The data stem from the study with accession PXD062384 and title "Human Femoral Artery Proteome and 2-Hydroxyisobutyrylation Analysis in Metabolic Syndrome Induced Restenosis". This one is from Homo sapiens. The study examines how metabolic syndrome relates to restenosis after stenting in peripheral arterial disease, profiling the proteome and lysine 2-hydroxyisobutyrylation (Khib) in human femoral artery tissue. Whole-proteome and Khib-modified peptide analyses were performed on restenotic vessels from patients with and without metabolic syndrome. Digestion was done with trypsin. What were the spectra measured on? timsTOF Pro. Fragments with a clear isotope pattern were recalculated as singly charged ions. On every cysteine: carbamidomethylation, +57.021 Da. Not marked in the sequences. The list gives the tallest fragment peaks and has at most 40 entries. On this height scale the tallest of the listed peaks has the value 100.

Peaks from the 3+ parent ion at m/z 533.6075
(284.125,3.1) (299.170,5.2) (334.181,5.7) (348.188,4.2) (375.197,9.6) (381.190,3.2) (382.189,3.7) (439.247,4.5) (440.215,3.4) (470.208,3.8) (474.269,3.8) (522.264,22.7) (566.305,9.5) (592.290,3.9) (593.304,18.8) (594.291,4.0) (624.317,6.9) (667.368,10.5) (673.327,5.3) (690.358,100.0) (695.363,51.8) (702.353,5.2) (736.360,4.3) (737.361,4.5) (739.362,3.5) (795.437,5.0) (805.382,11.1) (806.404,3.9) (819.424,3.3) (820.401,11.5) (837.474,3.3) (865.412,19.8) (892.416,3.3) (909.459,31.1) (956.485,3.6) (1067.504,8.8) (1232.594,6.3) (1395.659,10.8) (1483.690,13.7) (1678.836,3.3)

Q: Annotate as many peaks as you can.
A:
375.20 y3 +AER
522.26 y4 +F
593.30 y5 +A
690.36 y6 +P
805.38 y7 +D
624.32 b5
695.36 b6 +A
348.19 b6^2
909.46 b8 +VD
673.33 y6-NH3
892.42 b8-NH3
667.37 a6
284.13 internal-DPA
381.19 internal-PPW

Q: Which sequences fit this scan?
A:
#1 SRPPWAVDPAFAER (prob. 0.99)

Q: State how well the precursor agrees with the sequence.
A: The m/z calculates to 533.6073, so the error is +0.3 ppm.